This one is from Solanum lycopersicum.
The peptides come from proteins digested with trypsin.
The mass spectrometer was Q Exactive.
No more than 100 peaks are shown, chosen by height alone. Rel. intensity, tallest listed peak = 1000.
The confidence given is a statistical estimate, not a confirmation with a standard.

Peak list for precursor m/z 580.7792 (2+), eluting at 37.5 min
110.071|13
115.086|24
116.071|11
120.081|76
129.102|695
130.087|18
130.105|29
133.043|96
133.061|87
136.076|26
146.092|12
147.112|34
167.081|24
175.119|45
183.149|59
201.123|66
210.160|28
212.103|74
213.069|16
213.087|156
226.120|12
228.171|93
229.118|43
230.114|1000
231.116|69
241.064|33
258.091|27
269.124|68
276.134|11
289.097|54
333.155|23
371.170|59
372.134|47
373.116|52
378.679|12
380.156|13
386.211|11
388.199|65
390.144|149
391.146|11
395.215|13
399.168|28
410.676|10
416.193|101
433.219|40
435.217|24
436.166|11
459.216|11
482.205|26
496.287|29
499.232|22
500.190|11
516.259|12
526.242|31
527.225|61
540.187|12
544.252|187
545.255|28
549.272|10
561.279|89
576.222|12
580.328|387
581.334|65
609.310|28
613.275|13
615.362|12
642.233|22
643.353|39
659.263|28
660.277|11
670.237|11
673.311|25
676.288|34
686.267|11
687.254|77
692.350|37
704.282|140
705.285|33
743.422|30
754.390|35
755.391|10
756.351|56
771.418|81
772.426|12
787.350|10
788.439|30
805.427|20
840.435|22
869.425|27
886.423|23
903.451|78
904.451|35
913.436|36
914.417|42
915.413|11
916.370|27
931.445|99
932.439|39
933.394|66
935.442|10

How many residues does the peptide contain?
Peptide length = 10 residues.

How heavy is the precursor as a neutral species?
1159.544 Da, the result of (m/z minus 1.00728) times 2.

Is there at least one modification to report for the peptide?
Yes: carbamidomethylation on C8.

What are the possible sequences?
KVPNGFQC(+57.02)PN
ID confidence: confident, 99%

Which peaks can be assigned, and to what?
Imm-F at 120.081; Imm-C(cam) at 133.043; y1 at 133.061; b2-H2O at 210.160; y2-H2O at 212.103; y2-NH3 at 213.087; b2 at 228.171; y2 at 230.114; y2 M+1 at 231.116; internal-PNG at 269.124; internal-GFQ at 333.155; y3-H2O at 372.134; y3-NH3 at 373.116; b7++ at 386.211; y3 at 390.144; y3 M+1 at 391.146; internal-PNGF at 416.193; internal-FQC(+57.02) at 436.166; b5 at 496.287; y4-H2O at 500.190; internal-PNGFQ at 544.252; internal-PNGFQ M+1 at 545.255; a6 at 615.362; b6 at 643.353; internal-PNGFQC(+57.02) at 704.282; internal-PNGFQC(+57.02) M+1 at 705.285; a7 at 743.422; b7-NH3 at 754.390; b7-NH3 M+1 at 755.391; b7 at 771.418; b7 M+1 at 772.426; a8 at 903.451; a8 M+1 at 904.451; b8-H2O at 913.436; b8-NH3 at 914.417; b8-NH3 M+1 at 915.413; y8-NH3 at 916.370; b8 at 931.445; y8 at 933.394

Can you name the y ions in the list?
y1, y2, y3 and y8.

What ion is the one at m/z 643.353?
mz=643.353; ion=b6; description=the first 6 residues (KVPNGF), charge 1+

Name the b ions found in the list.
b2, b5, b6, b7 and b8.

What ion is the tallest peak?
At m/z 230.114: y2, corresponding to the last 2 residues (PN), charge 1+.